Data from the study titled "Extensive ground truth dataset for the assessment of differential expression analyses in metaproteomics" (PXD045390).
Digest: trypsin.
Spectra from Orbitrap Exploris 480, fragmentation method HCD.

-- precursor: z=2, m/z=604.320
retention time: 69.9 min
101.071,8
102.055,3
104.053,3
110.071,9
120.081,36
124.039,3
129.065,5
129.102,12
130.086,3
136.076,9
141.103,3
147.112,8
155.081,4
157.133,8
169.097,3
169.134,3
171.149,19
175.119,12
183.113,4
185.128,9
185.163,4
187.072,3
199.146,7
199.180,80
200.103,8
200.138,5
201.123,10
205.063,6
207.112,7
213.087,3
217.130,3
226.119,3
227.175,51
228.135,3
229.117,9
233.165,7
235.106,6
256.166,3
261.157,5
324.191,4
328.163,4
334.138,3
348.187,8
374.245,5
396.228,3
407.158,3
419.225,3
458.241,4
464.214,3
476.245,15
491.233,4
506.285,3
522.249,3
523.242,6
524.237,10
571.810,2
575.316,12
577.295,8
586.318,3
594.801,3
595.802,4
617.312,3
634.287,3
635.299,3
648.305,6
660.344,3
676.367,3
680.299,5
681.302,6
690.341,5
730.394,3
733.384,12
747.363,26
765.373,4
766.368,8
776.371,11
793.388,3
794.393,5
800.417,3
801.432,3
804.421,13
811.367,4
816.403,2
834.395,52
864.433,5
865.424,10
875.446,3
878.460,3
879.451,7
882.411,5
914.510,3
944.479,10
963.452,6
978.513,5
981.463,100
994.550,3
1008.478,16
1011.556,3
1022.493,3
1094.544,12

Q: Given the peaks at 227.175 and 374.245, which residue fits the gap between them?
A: Spacing 147.070 -> phenylalanine (F), residue mass 147.068.

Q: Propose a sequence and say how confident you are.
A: ILFSGDVGASNK [0.99]

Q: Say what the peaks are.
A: 101.071 = int(GA-CO), 120.081 = imm(F), 129.065 = int(GA), 129.102 = y1-H2O, 130.086 = y1-NH3, 147.112 = y1, 199.180 = a2, 207.112 = int(FS-CO), 227.175 = b2, 228.135 = int(VGA), 235.106 = int(FS), 261.157 = y2, 348.187 = y3, 374.245 = b3, 407.158 = int(FSGD), 419.225 = y4, 458.241 = y5-H2O, 476.245 = y5, 491.233 = y10++, 575.316 = y6, 595.802 = p-NH3++, 690.341 = y7, 747.363 = y8, 834.395 = y9, 963.452 = y10-H2O, 981.463 = y10, 1094.544 = y11

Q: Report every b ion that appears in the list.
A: b2 and b3.

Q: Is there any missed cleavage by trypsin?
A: Count: 0.

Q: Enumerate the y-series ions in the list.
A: y1, y2, y3, y4, y5, y6, y7, y8, y9, y10 and y11.